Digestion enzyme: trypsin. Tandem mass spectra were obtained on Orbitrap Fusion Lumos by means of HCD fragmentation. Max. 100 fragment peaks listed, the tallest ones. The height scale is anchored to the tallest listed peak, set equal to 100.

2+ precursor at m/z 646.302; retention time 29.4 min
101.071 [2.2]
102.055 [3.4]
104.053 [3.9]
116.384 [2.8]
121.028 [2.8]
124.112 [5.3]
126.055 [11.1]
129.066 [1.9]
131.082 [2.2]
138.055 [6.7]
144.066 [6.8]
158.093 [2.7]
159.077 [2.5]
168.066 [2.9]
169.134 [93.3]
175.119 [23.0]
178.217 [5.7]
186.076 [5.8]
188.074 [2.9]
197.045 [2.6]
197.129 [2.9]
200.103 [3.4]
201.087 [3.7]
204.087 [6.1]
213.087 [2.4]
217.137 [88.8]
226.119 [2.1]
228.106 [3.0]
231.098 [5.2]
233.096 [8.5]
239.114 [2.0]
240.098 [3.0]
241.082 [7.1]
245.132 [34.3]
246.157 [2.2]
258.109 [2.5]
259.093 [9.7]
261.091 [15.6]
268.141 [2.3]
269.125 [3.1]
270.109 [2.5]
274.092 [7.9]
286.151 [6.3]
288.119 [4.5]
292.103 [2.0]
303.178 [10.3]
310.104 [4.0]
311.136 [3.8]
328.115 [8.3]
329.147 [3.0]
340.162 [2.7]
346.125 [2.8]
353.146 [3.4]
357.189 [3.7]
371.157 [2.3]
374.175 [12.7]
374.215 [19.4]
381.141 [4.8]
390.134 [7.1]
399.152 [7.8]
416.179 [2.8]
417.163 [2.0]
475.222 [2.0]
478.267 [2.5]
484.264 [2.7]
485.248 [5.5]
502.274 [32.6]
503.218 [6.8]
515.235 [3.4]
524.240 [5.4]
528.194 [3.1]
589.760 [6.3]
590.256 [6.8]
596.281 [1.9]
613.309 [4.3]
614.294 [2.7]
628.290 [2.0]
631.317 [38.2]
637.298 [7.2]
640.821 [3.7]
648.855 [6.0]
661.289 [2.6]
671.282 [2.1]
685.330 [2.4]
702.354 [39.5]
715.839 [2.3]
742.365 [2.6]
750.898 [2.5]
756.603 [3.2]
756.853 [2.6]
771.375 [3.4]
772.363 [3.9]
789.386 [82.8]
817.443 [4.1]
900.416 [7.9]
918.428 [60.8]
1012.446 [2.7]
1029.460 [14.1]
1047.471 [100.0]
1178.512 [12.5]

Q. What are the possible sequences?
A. LMEESAEQAQR
Confidence: 0.99

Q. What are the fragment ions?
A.
1047.471  y9
217.137  a2
789.386  y7
918.428  y8
702.354  y6
631.317  y5
245.132  b2
502.274  y4
175.119  y1
374.215  y3
261.091  int ME
1029.460  y9-H2O
374.175  b3
1178.512  y10
303.178  y2
259.093  int EE
233.096  int ME-CO
328.115  int EES-H2O
900.416  y8-H2O
637.298  precursor-H2O++
390.134  int MEE
241.082  int EE-H2O
503.218  b4
590.256  b5
589.760  y10++
286.151  y2-NH3
485.248  y4-NH3
524.240  y9++
231.098  int EE-CO
288.119  int ESA
613.309  y5-H2O
104.053  immonium M
772.363  y7-NH3
311.136  int AEQ-H2O
357.189  y3-NH3
201.087  int AE
771.375  y7-H2O
102.055  immonium E
515.235  y9-H2O++
200.103  int QA
329.147  int AEQ
240.098  int EQ-H2O
416.179  int SAEQ
346.125  int EES
158.093  y1-NH3
614.294  y5-NH3
484.264  y4-H2O
661.289  b6
270.109  int ESA-H2O
159.077  int SA
258.109  int EQ
685.330  y6-NH3
101.071  immonium Q
131.082  int SA-CO
475.222  a4
417.163  int EESA

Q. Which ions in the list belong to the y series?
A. y1, y2, y3, y4, y5, y6, y7, y8, y9 and y10.

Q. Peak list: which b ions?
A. b2, b3, b4, b5 and b6.

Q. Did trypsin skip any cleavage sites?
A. No.

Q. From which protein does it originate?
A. Dynamin-3 (DNM3, Q9UQ16, Homo sapiens), residues 714 to 724 (other genes whose proteins hold it: 5).